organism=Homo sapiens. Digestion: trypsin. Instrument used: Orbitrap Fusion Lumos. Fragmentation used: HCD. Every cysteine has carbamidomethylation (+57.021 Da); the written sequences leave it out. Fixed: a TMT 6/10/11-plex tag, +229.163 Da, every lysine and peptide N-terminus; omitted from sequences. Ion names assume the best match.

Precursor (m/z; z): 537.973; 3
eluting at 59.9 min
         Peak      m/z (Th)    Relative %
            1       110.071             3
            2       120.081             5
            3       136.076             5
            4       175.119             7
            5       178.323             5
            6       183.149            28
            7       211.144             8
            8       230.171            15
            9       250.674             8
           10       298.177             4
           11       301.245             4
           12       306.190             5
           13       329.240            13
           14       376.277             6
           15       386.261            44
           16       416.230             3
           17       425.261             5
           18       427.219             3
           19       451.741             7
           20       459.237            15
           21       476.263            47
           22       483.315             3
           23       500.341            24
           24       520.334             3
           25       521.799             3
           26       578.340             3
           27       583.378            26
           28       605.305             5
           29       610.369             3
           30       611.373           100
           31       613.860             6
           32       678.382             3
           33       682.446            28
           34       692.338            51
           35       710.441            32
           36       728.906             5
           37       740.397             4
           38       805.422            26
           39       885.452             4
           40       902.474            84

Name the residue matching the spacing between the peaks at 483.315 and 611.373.
Here the gap is 128.058, a match for glutamine (Q) with its residue mass of 128.059.

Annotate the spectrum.
y1: 175.119
y4: 476.263
y5: 605.305
y6: 692.338
y7: 805.422
y8: 902.474
y8++: 451.741
b1: 329.240
b2: 386.261
b3: 483.315
b4: 611.373
b5: 710.441
y4-NH3: 459.237
y8-NH3: 885.452
a1: 301.245
a4: 583.378
a5: 682.446
int. PL-CO: 183.149
int. PL: 211.144
int. PLS: 298.177
int. PLSE: 427.219
imm F: 120.081
intact tag: 230.171

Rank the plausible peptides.
VGPQVPLSEPGFR [very high, 99%]

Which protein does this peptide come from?
Epidermal growth factor receptor kinase substrate 8-like protein 2 (EPS8L2, Q9H6S3), residues 224 to 236.